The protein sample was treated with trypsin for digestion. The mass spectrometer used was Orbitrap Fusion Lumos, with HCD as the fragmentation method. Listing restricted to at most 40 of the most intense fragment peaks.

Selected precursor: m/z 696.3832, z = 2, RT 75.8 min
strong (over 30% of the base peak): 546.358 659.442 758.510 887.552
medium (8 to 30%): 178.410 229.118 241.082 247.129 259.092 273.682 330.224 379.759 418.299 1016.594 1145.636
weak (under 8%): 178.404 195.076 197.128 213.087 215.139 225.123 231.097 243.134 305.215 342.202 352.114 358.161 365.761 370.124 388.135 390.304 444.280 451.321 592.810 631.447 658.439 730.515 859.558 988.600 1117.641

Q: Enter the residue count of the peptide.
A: It contains 9 residues.

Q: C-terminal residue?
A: Aspartate, i.e. D.

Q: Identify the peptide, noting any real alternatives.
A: (tmtpro)-IQLVEEELD 99%

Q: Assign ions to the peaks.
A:
internal-EL-CO 215.139
internal-EL-H2O 225.123
y2-H2O 229.118
internal-EE-CO 231.097
internal-EE-H2O 241.082
internal-EL 243.134
y2 247.129
internal-EE 259.092
cleaved tag 305.215
internal-LVE 342.202
y3-H2O 358.161
internal-EEE-H2O 370.124
internal-EEE 388.135
a1 390.304
b1 418.299
b2 546.358
a3 631.447
b3 659.442
a4 730.515
b4 758.510
a5 859.558
b5 887.552
a6 988.600
b6 1016.594
a7 1117.641
b7 1145.636